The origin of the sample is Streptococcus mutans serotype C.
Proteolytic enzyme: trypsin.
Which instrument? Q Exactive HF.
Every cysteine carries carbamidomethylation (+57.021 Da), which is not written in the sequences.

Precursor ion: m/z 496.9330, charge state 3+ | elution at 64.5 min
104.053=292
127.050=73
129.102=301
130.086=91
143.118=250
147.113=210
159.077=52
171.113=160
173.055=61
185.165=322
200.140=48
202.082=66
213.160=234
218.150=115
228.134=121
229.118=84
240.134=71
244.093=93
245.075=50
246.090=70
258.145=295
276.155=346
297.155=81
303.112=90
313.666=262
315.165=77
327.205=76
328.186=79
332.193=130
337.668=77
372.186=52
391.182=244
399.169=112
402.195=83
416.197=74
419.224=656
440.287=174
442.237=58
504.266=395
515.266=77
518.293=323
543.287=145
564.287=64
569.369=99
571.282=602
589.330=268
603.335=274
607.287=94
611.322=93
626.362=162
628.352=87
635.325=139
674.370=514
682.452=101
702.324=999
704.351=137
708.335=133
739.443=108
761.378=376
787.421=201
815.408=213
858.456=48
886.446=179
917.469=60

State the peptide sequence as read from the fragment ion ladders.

The precursor at m/z 496.9330 with charge 3+ has a neutral mass of 1487.777 Da.

y ions, from the C-terminus, starting at water plus a proton (19.018):
y1 147.113: +128.095 = K
y2 276.155: +129.042 = E
y3 391.182: +115.027 = D
y4 504.266: +113.084 = L/I
y5 603.335: +99.069 = V
y6 674.370: +71.035 = A
The whole peptide (MH+) lies 814.41 above the last y ion, matching a gap, not read here

Stepping through the b ions from the N-terminus, beginning from a proton (1.007):
b2 171.113: +170.106 = maybe A + V, or G + L/I; order not shown
b4 442.237: +271.124 = maybe D + R; order not shown
b5 571.282: +129.045 = E
b6 702.324: +131.042 = M
b7 815.408: +113.084 = L/I
b8 886.446: +71.038 = A

The steps fix <170.106><271.124>EMLAVLDEK, where a mass stands for residues that they leave open. Mass does not tell L from I, so L stands for either.

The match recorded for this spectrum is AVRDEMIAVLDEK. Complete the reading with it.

170.106: AV, 170.106 by calculation
271.124: RD, 271.128 by calculation
Whole peptide: calculated 1487.765 Da, measured 1487.777.

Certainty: 90%
Matched peaks:
104.053,immonium M
129.102,y1-H2O
130.086,y1-NH3
143.118,a2
147.113,y1
171.113,b2
229.118,internal-LD
245.075,internal-DE
258.145,y2-H2O
276.155,y2
328.186,internal-VLD
391.182,y3
442.237,b4
504.266,y4
515.266,y9-H2O 2+
543.287,a5
571.282,b5
603.335,y5
674.370,y6
702.324,b6
815.408,b7
858.456,a8
886.446,b8
Apparently also in the isolation window: IVLNMGVGDAVSNAK (3+), giving b2 213.160, y2 218.150, y3 332.193, y4 419.224, b4 440.287, y5 518.293, y6 589.330, b6 628.352, y8 761.378, y10 917.469